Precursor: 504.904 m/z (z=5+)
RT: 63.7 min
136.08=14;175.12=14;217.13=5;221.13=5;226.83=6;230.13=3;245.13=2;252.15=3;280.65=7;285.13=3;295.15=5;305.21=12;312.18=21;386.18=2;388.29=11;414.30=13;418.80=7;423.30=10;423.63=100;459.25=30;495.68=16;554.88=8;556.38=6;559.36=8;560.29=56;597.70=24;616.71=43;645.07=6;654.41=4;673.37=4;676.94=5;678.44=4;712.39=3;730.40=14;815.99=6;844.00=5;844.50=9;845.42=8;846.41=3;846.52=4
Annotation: y1+ (175.12), y2+ (312.18), y3+ (459.25), y3++ (230.13), y4+ (560.29), y4++ (280.65), y5+ (673.37), y6+ (730.40), y7+ (845.42), b2++ (418.80), b3+++ (423.63), b6+++ (559.36), b7+++ (597.70), b8+++ (616.71), b9+++ (654.41), y2-NH3+ (295.15), y6-H2O+ (712.39), internal-PF-CO (217.13), internal-PF (245.13), internal-FH (285.13), internal-TFH (386.18), imm Y (136.08), whole tag (305.21)
Proposed peptide: [TMTpro]-VK[TMTpro]K[TMTpro]PFYDGLTFHR, probability 0.99
Monoisotopic mass: 2519.4834 Da | Explained intensity: 76% | Backbone bonds with an ion: 9 of 12 | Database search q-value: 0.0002 | Species: Bdellovibrio bacteriovorus | Observed mass: 2519.484 Da

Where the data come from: Source species: Bdellovibrio bacteriovorus HD100. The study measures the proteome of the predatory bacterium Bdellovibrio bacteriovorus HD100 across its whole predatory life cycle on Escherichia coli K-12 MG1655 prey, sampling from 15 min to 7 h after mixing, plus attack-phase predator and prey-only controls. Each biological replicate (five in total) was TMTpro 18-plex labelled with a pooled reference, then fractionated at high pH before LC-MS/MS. Conditions of this sample: strain: HD100 and K-12 MG1655; material: cell pellet; genotype: wild type; medium: Ca/HEPES buffer. Protease: trypsin. What were the spectra measured on? Orbitrap Fusion Lumos.